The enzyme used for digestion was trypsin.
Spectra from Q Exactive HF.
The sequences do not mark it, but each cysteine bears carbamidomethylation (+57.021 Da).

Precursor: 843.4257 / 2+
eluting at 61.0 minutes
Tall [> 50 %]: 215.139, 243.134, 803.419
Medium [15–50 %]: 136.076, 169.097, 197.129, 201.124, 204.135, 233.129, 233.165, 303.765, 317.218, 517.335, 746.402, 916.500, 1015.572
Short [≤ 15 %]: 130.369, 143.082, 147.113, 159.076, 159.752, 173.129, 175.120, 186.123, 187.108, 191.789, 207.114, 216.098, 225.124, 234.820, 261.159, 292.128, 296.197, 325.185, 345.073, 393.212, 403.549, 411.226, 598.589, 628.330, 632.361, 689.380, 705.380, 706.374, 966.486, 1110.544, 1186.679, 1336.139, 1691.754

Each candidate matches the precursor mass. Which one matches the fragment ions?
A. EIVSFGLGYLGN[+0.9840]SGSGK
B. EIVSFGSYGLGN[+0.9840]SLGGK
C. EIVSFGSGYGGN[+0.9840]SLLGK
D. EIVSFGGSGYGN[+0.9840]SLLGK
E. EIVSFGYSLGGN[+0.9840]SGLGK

Choose C, EIVSFGSGYGGN[+0.9840]SLLGK. Tally of matched b and y ions: 7 for A, 8 for B, 10 for C, 8 for D and 6 for E.

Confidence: 0.98
Fragment annotation:
147.113 y1
204.135 y2
317.218 y3
517.335 y5
632.361 y6
689.380 y7
746.402 y8
966.486 y10
1110.544 y12
243.134 b2
186.123 y2-H2O
187.108 y2-NH3
225.124 b2-H2O
411.226 b4-H2O
215.139 a2
173.129 internal-SL-CO
201.124 internal-SL
292.128 internal-SFG
136.076 immonium Y